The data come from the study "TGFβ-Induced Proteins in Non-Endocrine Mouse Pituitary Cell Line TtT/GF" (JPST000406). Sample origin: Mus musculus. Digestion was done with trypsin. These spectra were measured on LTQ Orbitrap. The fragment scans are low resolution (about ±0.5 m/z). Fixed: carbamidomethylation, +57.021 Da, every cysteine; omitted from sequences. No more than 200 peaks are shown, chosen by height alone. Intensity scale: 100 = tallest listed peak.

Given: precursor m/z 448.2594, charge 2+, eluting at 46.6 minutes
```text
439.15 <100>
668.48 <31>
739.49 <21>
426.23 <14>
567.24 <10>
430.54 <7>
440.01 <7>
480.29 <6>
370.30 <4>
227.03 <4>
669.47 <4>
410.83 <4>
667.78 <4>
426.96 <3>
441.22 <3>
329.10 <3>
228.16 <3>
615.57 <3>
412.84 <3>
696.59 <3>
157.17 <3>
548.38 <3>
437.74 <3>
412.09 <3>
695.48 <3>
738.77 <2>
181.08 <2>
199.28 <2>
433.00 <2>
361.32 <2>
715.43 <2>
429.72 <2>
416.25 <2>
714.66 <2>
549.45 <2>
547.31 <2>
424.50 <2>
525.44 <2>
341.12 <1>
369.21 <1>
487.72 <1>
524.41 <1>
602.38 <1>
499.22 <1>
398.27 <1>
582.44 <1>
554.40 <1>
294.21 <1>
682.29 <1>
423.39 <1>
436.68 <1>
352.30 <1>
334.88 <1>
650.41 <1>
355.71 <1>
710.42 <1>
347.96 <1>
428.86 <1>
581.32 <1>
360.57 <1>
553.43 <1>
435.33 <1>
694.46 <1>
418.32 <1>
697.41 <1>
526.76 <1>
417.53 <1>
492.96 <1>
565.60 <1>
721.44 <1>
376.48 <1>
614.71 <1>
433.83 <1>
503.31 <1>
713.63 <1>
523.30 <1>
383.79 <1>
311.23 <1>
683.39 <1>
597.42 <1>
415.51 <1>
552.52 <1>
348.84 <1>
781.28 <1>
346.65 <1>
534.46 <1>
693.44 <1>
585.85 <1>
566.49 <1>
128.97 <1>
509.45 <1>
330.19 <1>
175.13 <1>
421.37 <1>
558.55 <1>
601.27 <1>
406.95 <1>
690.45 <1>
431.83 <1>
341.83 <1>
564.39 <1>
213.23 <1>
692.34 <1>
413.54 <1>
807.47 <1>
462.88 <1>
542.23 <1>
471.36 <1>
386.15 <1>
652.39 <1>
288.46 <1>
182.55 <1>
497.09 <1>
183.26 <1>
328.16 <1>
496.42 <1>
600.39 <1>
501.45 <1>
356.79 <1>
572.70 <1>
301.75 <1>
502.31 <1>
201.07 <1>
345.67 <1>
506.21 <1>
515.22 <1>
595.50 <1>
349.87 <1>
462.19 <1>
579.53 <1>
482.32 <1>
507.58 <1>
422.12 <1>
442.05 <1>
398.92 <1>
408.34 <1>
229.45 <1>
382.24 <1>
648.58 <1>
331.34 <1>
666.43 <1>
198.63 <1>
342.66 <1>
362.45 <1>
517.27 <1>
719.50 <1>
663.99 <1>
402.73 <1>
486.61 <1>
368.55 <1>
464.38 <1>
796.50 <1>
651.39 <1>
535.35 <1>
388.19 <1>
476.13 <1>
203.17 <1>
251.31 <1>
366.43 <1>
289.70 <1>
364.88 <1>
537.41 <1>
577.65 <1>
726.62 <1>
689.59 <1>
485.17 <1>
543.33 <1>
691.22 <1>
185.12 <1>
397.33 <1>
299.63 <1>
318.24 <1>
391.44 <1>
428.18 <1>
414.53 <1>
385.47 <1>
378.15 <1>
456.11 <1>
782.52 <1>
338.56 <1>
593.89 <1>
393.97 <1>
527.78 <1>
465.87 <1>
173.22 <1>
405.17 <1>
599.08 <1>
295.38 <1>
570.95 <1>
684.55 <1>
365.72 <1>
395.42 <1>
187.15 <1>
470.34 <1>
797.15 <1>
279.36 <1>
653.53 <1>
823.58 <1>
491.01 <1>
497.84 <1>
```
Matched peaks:
181.08,y(1) +R(+6.02)
480.29,y(3) +WL
567.24,y(4) +S
668.48,y(5) +T
739.49,y(6) +A
370.30,y(6)^2
157.17,b(2) +GV
329.10,b(4) +AT
416.25,b(5) +S
715.43,b(7) +WL
439.15,p-H2O^2
669.47,y(5) M+1
Plausible peptides: {"GVATSWLR(+6.02)": "near certain, 99%"}
Elemental formula: C34[13C]6H64N12O11
Calculated mass: 894.5019 Da
Matched intensity: 50%
Bonds covered: 5 of 7
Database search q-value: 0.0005
Order not shown by the fragments: G1-V2, W6-L7